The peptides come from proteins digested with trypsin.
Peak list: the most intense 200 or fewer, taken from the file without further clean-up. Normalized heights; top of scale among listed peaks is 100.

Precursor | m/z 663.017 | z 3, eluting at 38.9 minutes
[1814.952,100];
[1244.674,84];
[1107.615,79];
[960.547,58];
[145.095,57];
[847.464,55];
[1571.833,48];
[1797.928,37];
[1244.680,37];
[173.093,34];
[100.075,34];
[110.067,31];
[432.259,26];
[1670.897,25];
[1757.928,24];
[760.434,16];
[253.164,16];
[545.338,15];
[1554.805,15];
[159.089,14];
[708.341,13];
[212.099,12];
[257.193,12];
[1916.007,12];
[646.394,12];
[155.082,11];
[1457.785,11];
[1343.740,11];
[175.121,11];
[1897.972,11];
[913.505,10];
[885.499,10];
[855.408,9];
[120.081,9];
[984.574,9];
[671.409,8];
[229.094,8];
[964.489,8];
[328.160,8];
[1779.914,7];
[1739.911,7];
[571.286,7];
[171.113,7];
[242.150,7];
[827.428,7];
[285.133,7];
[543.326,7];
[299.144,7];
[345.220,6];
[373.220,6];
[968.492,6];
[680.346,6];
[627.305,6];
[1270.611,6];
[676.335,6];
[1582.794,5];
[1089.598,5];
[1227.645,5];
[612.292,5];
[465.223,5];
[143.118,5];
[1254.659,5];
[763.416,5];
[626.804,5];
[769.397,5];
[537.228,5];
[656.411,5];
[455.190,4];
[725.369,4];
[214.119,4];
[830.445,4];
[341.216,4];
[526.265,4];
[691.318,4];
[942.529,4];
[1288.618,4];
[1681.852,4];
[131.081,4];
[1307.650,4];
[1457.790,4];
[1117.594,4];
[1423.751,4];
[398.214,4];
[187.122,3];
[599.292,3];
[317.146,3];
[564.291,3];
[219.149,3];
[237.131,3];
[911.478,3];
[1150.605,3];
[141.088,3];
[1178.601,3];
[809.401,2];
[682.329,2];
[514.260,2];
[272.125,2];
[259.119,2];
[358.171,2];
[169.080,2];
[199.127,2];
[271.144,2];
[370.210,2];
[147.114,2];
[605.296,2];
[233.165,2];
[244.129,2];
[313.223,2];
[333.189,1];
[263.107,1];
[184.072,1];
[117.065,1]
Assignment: ATGSVNNVHFLSNTISGIR
Chance of being right: 99%
Modified residues: none | Formula: C85H139N27O28 | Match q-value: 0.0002 | Order not shown by the fragments: G17-I18
Peak assignments: immonium F = 120.08, int(GI-CO) = 143.12, a2 = 145.10, b2-H2O = 155.08, int(GI) = 171.11, b2 = 173.09, y1 = 175.12, b3-H2O = 212.10, int(VN) = 214.12, int(NN) = 229.09, int(GSV) = 244.13, int(HF) = 285.13, b4 = 317.15, int(VNN) = 328.16, y3 = 345.22, int(GSVN) = 358.17, y4 = 432.26, int(NNVH) = 465.22, y5 = 545.34, b12-H2O++ = 605.30, y6 = 646.39, b8-H2O = 725.37, y7 = 760.43, b15-H2O++ = 769.40, y15-NH3++ = 827.43, y8-NH3 = 830.45, y8 = 847.46, y9-H2O = 942.53, y9 = 960.55, y10-H2O = 1089.60, y10 = 1107.62, y11-NH3 = 1227.65, y11 = 1244.67, y12 = 1343.74, y13 = 1457.79, y14-NH3 = 1554.81, y14 = 1571.83, y15 = 1670.90, b17-H2O = 1681.85, y16-H2O = 1739.91, y16 = 1757.93, y17-NH3 = 1797.93, y17 = 1814.95, y18-H2O = 1897.97, y18 = 1916.01